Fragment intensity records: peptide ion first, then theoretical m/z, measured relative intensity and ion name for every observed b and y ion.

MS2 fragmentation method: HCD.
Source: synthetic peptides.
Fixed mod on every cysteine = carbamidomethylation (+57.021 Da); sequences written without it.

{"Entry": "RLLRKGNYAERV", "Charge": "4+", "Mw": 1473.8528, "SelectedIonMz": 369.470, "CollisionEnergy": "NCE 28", "mz": [118.086,237.637,270.192,274.187,280.184,319.169,334.538,358.217,362.751,383.277,403.230,419.772,474.267,501.304,536.822,601.344,603.341,637.330], "ab": [0.030,0.030,0.100,0.150,0.010,0.020,0.040,0.010,0.150,0.060,1.000,0.550,0.850,0.110,0.020,0.020,0.020,0.070], "label": ["y1","y4++","b2","y2","b7+++","y5++","b8+++","b9+++","b6++","b3","y3","b7++","y4","b8++","b9++","b10++","y10++","y5"]}

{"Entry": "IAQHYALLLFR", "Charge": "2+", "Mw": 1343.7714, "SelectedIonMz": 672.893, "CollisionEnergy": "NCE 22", "mz": [313.187,435.271,450.246,516.803,548.355,580.832,613.309,616.351,661.440,732.477,797.430,895.540,910.515,1032.599], "ab": [0.286,0.143,0.428,0.857,0.286,0.857,0.428,0.857,0.143,0.714,0.143,1.000,0.286,0.571], "label": ["b3","y3","b4","y8++","y4","y9++","b5","y10++","y5","y6","b7","y7","b8","y8"]}

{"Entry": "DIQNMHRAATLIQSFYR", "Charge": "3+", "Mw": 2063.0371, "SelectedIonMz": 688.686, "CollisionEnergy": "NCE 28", "mz": [175.119,229.118,338.182,350.674,357.177,407.216,448.214,471.220,483.732,485.251,519.251,569.775,572.283,602.260,626.317,663.370,682.859,700.341,731.899,739.319,746.888,790.404,797.420,813.425,854.441,918.470,926.509,1027.557,1037.495,1098.594,1138.542,1169.631,1251.626,1364.710], "ab": [0.081,0.210,0.032,0.032,0.097,0.032,0.145,0.097,0.161,0.081,0.355,0.436,0.371,0.048,0.387,0.274,0.242,0.709,0.532,0.065,0.129,0.048,0.323,0.468,0.936,1.000,0.210,0.242,0.032,0.048,0.032,0.065,0.048,0.032], "label": ["y1","b2","y2","y5++","b3","y6++","b7++","b4","b8++","y3","b9++","b10++","y4","b5","b11++","y11++","b12++","y5","y12++","b6","b13++","b14++","y13++","y6","y14++","y15++","y7","y8","b9","y9","b10","y10","b11","b12"]}